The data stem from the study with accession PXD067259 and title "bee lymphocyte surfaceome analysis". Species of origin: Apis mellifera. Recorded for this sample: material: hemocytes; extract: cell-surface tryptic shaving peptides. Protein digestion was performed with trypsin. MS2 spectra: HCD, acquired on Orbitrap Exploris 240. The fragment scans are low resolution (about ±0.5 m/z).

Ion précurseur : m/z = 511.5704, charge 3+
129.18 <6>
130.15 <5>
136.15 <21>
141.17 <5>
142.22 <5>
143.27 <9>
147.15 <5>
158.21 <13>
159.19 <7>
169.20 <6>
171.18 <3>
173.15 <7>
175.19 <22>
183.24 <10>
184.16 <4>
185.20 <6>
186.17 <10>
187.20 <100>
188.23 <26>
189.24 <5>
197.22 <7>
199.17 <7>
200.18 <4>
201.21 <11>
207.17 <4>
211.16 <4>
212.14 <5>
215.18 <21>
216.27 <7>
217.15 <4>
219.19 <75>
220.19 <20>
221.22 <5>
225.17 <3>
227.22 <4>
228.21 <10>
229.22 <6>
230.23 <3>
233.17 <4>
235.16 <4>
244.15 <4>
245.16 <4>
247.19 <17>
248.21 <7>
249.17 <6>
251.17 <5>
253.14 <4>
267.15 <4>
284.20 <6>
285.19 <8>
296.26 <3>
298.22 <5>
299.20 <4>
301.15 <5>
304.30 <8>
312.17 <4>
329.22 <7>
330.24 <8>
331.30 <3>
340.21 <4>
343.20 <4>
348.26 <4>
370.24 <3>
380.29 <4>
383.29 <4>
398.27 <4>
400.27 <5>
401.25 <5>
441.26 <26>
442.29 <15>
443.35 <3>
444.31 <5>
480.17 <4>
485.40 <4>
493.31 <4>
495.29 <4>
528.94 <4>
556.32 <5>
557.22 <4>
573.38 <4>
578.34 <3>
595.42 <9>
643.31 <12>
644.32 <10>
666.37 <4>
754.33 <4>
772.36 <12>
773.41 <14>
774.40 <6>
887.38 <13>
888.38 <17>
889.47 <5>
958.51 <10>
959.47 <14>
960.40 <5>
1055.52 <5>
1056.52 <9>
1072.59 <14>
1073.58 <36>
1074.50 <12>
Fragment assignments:
ion	m/z
y1 +R	175.19
y2 +E	304.30
y3 +H	441.26
y4 +D	556.32
y5 +S	643.31
y6 +E	772.36
y7 +D	887.38
y8 +A	958.51
y9 +N	1072.59
b2 +FV	247.19
b3 +T	348.26
y1-NH3	158.21
b3-H2O	330.24
b9-H2O	959.47
a2	219.19
b9-H2O+i	960.40
Interpretation: FVTINADESDHER (99%)
Mods: none; Molecular formula: C64H97N19O25; Bond coverage: 11 of 12; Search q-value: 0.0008; Protein match: Protein disulfide-isomerase (LOC551435, A0A7M7SQD3); Cleavage: one end was not made by the enzyme; Residues whose order the peaks leave open: F1-V2